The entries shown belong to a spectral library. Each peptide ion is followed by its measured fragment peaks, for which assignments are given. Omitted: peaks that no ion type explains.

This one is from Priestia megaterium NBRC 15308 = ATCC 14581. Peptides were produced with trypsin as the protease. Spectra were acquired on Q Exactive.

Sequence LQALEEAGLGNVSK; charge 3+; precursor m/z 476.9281
mass_to_charge: 130.086, i: 999, id: y1-NH3
mass_to_charge: 504.277, i: 710, id: y5
mass_to_charge: 234.145, i: 366, id: y2
mass_to_charge: 129.102, i: 357, id: y1-H2O
mass_to_charge: 147.113, i: 301, id: y1
mass_to_charge: 242.150, i: 299, id: b2
mass_to_charge: 143.118, i: 289, id: int(GL-CO)
mass_to_charge: 313.186, i: 278, id: b3
mass_to_charge: 102.055, i: 238, id: Imm-E
mass_to_charge: 157.133, i: 215, id: int(AL-CO)
mass_to_charge: 674.382, i: 203, id: y7
mass_to_charge: 172.072, i: 172, id: int(GN)
mass_to_charge: 185.128, i: 138, id: int(AL)
mass_to_charge: 333.212, i: 121, id: y3
mass_to_charge: 216.134, i: 113, id: y2-H2O
mass_to_charge: 241.081, i: 110, id: int(EE-H2O)
mass_to_charge: 171.113, i: 104, id: int(GL)
mass_to_charge: 225.123, i: 91, id: b2-NH3
mass_to_charge: 271.140, i: 88, id: int(GNV)
mass_to_charge: 296.157, i: 88, id: b3-NH3
mass_to_charge: 617.360, i: 81, id: y6
mass_to_charge: 243.131, i: 80, id: int(LE)
mass_to_charge: 259.092, i: 77, id: int(EE)
Estimated confidence: 99%

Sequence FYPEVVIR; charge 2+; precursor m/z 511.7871
mass_to_charge: 136.076, i: 999, id: Imm-Y
mass_to_charge: 120.081, i: 879, id: Imm-F
mass_to_charge: 283.144, i: 575, id: a2
mass_to_charge: 86.097, i: 447, id: Imm-L/I
mass_to_charge: 486.339, i: 416, id: y4
mass_to_charge: 615.381, i: 268, id: y5
mass_to_charge: 227.102, i: 249, id: int(PE)
mass_to_charge: 712.433, i: 242, id: y6
mass_to_charge: 199.108, i: 241, id: int(PE-CO)
mass_to_charge: 175.119, i: 193, id: y1
mass_to_charge: 387.272, i: 113, id: y3
mass_to_charge: 72.081, i: 105, id: Imm-V
mass_to_charge: 84.045, i: 75, id: Imm-E-H2O
mass_to_charge: 326.169, i: 57, id: int(PEV)
mass_to_charge: 271.176, i: 50, id: y2-NH3
mass_to_charge: 288.202, i: 44, id: y2
mass_to_charge: 597.371, i: 30, id: y5-H2O
mass_to_charge: 112.087, i: 29, id: Imm-R-NH3
mass_to_charge: 158.092, i: 25, id: y1-NH3
Estimated confidence: 99%

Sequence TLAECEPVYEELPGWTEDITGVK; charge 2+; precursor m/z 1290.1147
mass_to_charge: 1202.602, i: 999, id: y11
mass_to_charge: 517.337, i: 224, id: y5
mass_to_charge: 187.144, i: 217, id: a2
mass_to_charge: 686.279, i: 198, id: int(PGWTED)
mass_to_charge: 197.129, i: 193, id: b2-H2O
mass_to_charge: 215.139, i: 174, id: b2
mass_to_charge: 404.251, i: 163, id: y4
mass_to_charge: 293.113, i: 140, id: int(YE)
mass_to_charge: 304.096, i: 127, id: int(AEC)
mass_to_charge: 862.455, i: 118, id: y8
mass_to_charge: 1105.550, i: 116, id: y10
mass_to_charge: 618.278, i: 106, id: int(PVYEE)
mass_to_charge: 731.363, i: 100, id: int(PVYEEL)
mass_to_charge: 201.086, i: 97, id: int(AE)
mass_to_charge: 422.155, i: 94, id: int(YEE)
mass_to_charge: 489.233, i: 93, id: int(EPVY)
mass_to_charge: 233.059, i: 92, id: int(EC)
mass_to_charge: 761.410, i: 89, id: y7
mass_to_charge: 360.193, i: 88, id: int(PVY)
mass_to_charge: 632.366, i: 85, id: y6
mass_to_charge: 1315.681, i: 83, id: y12
mass_to_charge: 341.161, i: 78, id: int(PGW)
mass_to_charge: 629.262, i: 70, id: b6-H2O
mass_to_charge: 303.203, i: 69, id: y3
mass_to_charge: 500.218, i: 65, id: b5-H2O
mass_to_charge: 227.102, i: 61, id: int(EP)
mass_to_charge: 1048.539, i: 54, id: y9
mass_to_charge: 397.208, i: 51, id: b4-H2O
Estimated confidence: 99%

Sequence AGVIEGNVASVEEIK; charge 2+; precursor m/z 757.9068
mass_to_charge: 228.134, i: 999, id: b3
mass_to_charge: 775.419, i: 526, id: y7
mass_to_charge: 1045.550, i: 372, id: y10
mass_to_charge: 704.382, i: 284, id: y6
mass_to_charge: 129.102, i: 268, id: y1-H2O
mass_to_charge: 260.197, i: 255, id: y2
mass_to_charge: 1174.591, i: 237, id: y11
mass_to_charge: 243.133, i: 225, id: int(IE)
mass_to_charge: 518.281, i: 217, id: y4
mass_to_charge: 147.113, i: 204, id: y1
mass_to_charge: 215.139, i: 184, id: int(IE-CO)
mass_to_charge: 371.229, i: 177, id: y3-H2O
mass_to_charge: 259.092, i: 127, id: int(EE)
mass_to_charge: 200.139, i: 124, id: a3
mass_to_charge: 617.348, i: 117, id: y5
mass_to_charge: 130.086, i: 116, id: y1-NH3
mass_to_charge: 874.486, i: 115, id: y8
mass_to_charge: 445.192, i: 113, id: int(SVEE)
mass_to_charge: 500.272, i: 106, id: y4-H2O
mass_to_charge: 358.159, i: 78, id: int(VEE)
mass_to_charge: 389.239, i: 78, id: y3
mass_to_charge: 129.066, i: 69, id: b2
Estimated confidence: 99%

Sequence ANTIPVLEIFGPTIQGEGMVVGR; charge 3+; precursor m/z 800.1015
mass_to_charge: 269.124, i: 999, id: b3-H2O
mass_to_charge: 804.402, i: 995, id: y8
mass_to_charge: 618.342, i: 609, id: y6
mass_to_charge: 287.135, i: 537, id: b3
mass_to_charge: 439.254, i: 504, id: int(PVLE)
mass_to_charge: 932.458, i: 453, id: y9
mass_to_charge: 197.128, i: 351, id: int(PV)
mass_to_charge: 1300.668, i: 336, id: y13
mass_to_charge: 915.438, i: 333, id: y9-NH3
mass_to_charge: 186.087, i: 298, id: b2
mass_to_charge: 169.134, i: 288, id: int(PV-CO)
mass_to_charge: 232.141, i: 245, id: y2
mass_to_charge: 1447.744, i: 203, id: y14
mass_to_charge: 310.213, i: 198, id: int(IPV)
mass_to_charge: 175.118, i: 195, id: y1
mass_to_charge: 430.277, i: 170, id: y4
mass_to_charge: 552.341, i: 165, id: int(PVLEI)
mass_to_charge: 243.134, i: 163, id: int(LE)
mass_to_charge: 331.209, i: 157, id: y3
mass_to_charge: 215.139, i: 140, id: int(TI)
mass_to_charge: 169.060, i: 135, id: b2-NH3
mass_to_charge: 382.208, i: 135, id: b4-H2O
mass_to_charge: 181.097, i: 103, id: int(PT-H2O)
mass_to_charge: 411.260, i: 95, id: int(TIPV)
mass_to_charge: 914.447, i: 94, id: y9-H2O
mass_to_charge: 199.108, i: 91, id: int(PT)
mass_to_charge: 1045.549, i: 76, id: y10
Estimated confidence: 99%

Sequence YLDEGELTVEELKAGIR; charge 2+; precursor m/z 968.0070
mass_to_charge: 1115.639, i: 999, id: y10
mass_to_charge: 915.527, i: 623, id: y8
mass_to_charge: 136.076, i: 607, id: Imm-Y
mass_to_charge: 1014.597, i: 491, id: y9
mass_to_charge: 249.159, i: 474, id: a2
mass_to_charge: 1228.727, i: 473, id: y11
mass_to_charge: 1414.783, i: 373, id: y13
mass_to_charge: 657.439, i: 345, id: y6
mass_to_charge: 786.483, i: 315, id: y7
mass_to_charge: 416.262, i: 305, id: y4
mass_to_charge: 392.179, i: 256, id: b3
mass_to_charge: 245.076, i: 207, id: int(DE)
mass_to_charge: 544.359, i: 196, id: y5
mass_to_charge: 277.154, i: 165, id: b2
mass_to_charge: 302.098, i: 154, id: int(DEG)
mass_to_charge: 175.119, i: 142, id: y1
mass_to_charge: 1357.761, i: 128, id: y12
mass_to_charge: 345.223, i: 119, id: y3
mass_to_charge: 1658.870, i: 108, id: y15
mass_to_charge: 187.071, i: 105, id: int(EG)
mass_to_charge: 217.082, i: 88, id: int(DE-CO)
mass_to_charge: 358.159, i: 85, id: int(LDE)
mass_to_charge: 431.141, i: 83, id: int(DEGE)
mass_to_charge: 298.102, i: 67, id: int(EGE-H2O)
mass_to_charge: 300.155, i: 65, id: int(GEL)
mass_to_charge: 229.119, i: 57, id: int(LD)
mass_to_charge: 1543.818, i: 51, id: y14
mass_to_charge: 316.113, i: 49, id: int(EGE)
mass_to_charge: 259.092, i: 49, id: int(EE)
mass_to_charge: 1339.777, i: 35, id: y12-H2O
Estimated confidence: 99%